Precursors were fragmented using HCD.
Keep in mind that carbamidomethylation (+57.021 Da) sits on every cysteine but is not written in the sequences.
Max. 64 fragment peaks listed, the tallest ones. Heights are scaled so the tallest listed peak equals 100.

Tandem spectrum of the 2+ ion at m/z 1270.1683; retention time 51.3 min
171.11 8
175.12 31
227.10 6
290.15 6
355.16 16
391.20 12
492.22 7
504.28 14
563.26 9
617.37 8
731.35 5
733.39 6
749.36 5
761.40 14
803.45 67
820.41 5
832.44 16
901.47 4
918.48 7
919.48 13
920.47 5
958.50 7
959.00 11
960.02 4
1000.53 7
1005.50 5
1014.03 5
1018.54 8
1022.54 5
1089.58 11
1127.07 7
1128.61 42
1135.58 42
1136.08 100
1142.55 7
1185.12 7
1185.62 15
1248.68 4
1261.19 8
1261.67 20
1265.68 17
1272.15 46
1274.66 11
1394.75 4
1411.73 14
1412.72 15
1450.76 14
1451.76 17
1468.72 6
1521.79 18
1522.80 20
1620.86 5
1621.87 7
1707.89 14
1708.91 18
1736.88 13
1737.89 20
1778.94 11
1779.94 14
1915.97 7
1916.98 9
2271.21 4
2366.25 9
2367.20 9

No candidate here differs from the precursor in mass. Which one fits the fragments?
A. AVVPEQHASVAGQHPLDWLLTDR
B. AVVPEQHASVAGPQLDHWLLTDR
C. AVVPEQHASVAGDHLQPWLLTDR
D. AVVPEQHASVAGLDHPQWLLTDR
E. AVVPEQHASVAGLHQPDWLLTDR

A
Count of matched b and y ions: 28 for A, 23 for B, 24 for C, 23 for D and 25 for E.

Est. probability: 0.99
Identified fragments: b2 = 171.11, y1 = 175.12, internal-PE = 227.10, y2 = 290.15, internal-PEQ = 355.16, y3 = 391.20, internal-PEQH = 492.22, y4 = 504.28, internal-PEQHA = 563.26, y5 = 617.37, b7 = 761.40, y6 = 803.45, b8 = 832.44, b9-H2O = 901.47, y7 = 918.48, b9 = 919.48, y17++ = 958.50, y17++ M+1 = 959.00, b10-H2O = 1000.53, y18-NH3++ = 1014.03, b10 = 1018.54, y18++ = 1022.54, b11 = 1089.58, y20-NH3++ = 1127.07, y9 = 1128.61, y20++ = 1135.58, y20++ M+1 = 1136.08, y21++ = 1185.12, y21++ M+1 = 1185.62, precursor-NH3++ = 1261.67, y10 = 1265.68, b13 = 1274.66, b14 = 1411.73, b14 M+1 = 1412.72, y12 = 1450.76, y12 M+1 = 1451.76, y13 = 1521.79, y13 M+1 = 1522.80, y14 = 1620.86, b16 = 1621.87, y15 = 1707.89, y15 M+1 = 1708.91, b17 = 1736.88, b17 M+1 = 1737.89, y16 = 1778.94, y16 M+1 = 1779.94